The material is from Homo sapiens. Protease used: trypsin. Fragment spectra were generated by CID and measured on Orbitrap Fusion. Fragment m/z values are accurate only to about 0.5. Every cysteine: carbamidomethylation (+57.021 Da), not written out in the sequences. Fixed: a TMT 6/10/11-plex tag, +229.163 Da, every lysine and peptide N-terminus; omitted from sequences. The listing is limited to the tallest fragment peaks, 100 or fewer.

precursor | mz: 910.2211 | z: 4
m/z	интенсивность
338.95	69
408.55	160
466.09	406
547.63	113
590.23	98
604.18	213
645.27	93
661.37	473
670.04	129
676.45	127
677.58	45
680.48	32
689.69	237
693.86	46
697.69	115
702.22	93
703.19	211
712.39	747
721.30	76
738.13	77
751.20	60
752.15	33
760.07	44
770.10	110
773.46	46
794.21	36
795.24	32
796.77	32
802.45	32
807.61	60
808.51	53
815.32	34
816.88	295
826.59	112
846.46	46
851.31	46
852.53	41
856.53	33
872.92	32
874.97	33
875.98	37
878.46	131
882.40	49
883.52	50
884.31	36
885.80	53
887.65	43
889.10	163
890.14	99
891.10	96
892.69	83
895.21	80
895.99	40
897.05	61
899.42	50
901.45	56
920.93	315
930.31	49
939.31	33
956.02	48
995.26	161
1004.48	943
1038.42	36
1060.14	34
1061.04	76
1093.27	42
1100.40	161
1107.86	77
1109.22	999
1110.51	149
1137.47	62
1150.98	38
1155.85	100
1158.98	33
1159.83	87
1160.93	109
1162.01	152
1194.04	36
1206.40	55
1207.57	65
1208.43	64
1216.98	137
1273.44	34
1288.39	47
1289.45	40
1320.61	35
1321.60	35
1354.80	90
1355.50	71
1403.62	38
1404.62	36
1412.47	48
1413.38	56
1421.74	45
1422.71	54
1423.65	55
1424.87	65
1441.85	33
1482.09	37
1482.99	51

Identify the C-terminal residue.
Arginine, written R.

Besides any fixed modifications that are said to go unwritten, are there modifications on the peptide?
No, none to report.

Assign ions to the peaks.
y4	676.45
y8	1137.47
y11	1423.65
y11^2+	712.39
y12^2+	770.10
y13^2+	826.59
y16^3+	670.04
y18^2+	1109.22
y19^2+	1159.83
y20^2+	1216.98
y22^2+	1354.80
b3^2+	408.55
b4^2+	466.09
b5^2+	547.63
b6^2+	604.18
b7	1320.61
b7^2+	661.37
b8	1421.74
b10^2+	816.88
y4 isotope	677.58
b7 isotope	1321.60

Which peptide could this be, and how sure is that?
1. KLDDYLNTPLPEEIDANTCGEDKGSR | firm

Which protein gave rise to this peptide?
Chloride intracellular channel protein 5 (CLIC5, Q9NZA1), residues 306 to 331.

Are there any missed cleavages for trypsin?
2; cleavage was missed after K1 and K23.

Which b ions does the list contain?
b3, b4, b5, b6, b7, b8 and b10.